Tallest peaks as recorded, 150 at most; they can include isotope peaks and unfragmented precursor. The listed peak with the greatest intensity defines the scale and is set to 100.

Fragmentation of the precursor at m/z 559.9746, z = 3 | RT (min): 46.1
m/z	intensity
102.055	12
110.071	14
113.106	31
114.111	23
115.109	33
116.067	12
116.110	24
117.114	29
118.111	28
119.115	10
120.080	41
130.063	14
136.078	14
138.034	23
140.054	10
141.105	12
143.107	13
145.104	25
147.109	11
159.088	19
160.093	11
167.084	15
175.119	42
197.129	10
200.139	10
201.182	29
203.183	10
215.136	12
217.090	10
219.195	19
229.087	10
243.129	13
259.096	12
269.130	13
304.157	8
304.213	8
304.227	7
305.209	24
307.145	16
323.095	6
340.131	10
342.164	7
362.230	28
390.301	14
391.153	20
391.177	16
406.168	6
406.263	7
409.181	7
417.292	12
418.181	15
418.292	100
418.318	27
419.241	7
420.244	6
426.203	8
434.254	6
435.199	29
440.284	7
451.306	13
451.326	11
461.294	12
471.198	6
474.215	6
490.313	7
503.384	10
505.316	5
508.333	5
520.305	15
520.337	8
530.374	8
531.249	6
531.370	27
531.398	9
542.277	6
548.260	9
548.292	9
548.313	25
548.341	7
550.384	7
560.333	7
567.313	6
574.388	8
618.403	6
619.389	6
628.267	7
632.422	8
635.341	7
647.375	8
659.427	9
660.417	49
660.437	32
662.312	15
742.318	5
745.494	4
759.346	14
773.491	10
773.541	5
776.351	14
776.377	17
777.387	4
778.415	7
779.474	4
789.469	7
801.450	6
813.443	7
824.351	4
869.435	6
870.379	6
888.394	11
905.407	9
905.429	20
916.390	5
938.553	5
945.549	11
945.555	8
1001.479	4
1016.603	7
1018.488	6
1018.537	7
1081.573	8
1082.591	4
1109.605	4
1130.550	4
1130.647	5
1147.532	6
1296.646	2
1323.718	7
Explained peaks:
  102.055 immonium E
  113.106 reporter
  114.111 reporter
  115.109 reporter
  116.110 reporter
  117.114 reporter
  118.111 reporter
  119.115 reporter
  175.119 y1
  304.157 y2
  305.209 whole tag
  390.301 a1
  418.181 y3-NH3
  418.292 b1
  435.199 y3
  503.384 a2
  531.249 y4-NH3
  531.370 b2
  548.292 y4
  632.422 a3
  660.417 b3
  662.312 y5
  759.346 y6-NH3
  773.491 b4
  776.377 y6
  777.387 y6 13C
  888.394 y7-NH3
  905.407 y7
  1001.479 y8-NH3
  1016.603 b6
  1018.488 y8
  1130.647 b7
  1147.532 y9
ID: [+304.2054]-LIEIENNIMER
Match confidence: 0.99
Modified residues: an iTRAQ 8-plex tag on the N-terminus; Calculated monoisotopic mass: 1676.9074 Da; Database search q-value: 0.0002

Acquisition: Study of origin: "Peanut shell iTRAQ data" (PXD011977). The sample under study is from Arachis hypogaea. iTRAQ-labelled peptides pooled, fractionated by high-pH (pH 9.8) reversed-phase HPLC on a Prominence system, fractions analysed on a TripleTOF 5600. Sample conditions: run type: fraction series; material: shell; extract: high-pH reversed-phase peptide fraction; itraq channels: mixed treatment conditions. Proteins were subjected to digestion with trypsin. MS/MS acquired on TripleTOF 5600.